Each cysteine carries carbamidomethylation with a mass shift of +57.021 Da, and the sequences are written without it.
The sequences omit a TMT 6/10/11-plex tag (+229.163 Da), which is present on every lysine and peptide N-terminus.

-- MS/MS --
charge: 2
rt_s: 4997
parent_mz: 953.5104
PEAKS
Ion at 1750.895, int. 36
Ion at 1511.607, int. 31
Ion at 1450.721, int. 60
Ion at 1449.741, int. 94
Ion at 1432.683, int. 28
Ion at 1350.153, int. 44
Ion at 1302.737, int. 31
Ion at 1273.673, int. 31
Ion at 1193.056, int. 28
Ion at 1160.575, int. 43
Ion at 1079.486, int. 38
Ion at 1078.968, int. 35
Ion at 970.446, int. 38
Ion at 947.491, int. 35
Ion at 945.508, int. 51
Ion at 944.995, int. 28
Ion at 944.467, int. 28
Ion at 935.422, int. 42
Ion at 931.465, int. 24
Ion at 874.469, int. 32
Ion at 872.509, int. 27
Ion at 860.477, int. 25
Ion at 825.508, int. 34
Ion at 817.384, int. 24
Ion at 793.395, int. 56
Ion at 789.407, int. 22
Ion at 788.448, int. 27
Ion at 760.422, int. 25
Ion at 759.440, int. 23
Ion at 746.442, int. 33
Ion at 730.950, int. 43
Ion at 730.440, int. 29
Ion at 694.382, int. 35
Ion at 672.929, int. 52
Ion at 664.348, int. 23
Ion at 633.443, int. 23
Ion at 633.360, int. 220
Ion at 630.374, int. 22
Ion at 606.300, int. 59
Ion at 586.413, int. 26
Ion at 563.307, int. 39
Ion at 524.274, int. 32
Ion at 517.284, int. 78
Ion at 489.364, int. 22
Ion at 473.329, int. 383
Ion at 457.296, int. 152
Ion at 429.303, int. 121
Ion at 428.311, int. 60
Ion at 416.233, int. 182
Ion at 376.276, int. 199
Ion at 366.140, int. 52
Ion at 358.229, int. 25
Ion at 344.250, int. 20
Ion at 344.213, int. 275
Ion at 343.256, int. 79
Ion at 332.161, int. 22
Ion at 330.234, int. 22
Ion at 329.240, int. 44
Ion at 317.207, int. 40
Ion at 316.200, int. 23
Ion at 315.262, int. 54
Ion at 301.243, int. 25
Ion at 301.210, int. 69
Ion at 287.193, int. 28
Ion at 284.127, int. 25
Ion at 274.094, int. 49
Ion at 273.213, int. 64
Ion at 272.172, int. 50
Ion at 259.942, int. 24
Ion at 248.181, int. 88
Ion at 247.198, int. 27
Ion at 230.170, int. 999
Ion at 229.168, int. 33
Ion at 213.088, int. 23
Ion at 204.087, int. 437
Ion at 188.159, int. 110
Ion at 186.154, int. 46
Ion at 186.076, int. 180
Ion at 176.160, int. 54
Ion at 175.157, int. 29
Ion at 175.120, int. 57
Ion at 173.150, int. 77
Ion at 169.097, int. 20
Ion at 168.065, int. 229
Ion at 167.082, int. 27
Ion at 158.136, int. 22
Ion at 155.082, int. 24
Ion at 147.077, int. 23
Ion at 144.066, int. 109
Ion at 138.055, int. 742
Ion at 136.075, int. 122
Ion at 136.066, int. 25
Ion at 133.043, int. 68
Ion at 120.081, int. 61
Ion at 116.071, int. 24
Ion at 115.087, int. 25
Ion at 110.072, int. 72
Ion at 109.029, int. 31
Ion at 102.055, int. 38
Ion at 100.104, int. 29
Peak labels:
102.055: Imm-E
120.081: Imm-F
133.043: Imm-C(cam)
230.170: whole tag
344.213: b(1)
376.276: y(1)
429.303: a(2)
457.296: b(2)
633.360: y(3)
746.442: y(4)
788.448: b(5)
860.477: y(5)
944.995: precursor-NH3(2+)
1160.575: b(8)
1273.673: b(9)
1432.683: y(10)-NH3
1449.741: y(10)
Best candidate: NIPSFEENLPCK (probable, 85%); or NIPSFEENLCPK (unlikely, 10%)
These differ by one swap of neighbours.
PTMs: only the fixed ones
Monoisotopic mass: 1905.0072 Da
Precursor error: -0.5 ppm
Cleavages seen: 7 of 11
Taxon: Equus caballus

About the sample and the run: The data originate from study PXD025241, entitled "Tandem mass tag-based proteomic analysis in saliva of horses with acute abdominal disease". Sample origin: Equus caballus. Sample conditions: material: saliva; mixed conditions: acute abdominal disease and healthy horses with pooled internal standard. The digestion used trypsin. What were the spectra measured on? Q Exactive Plus.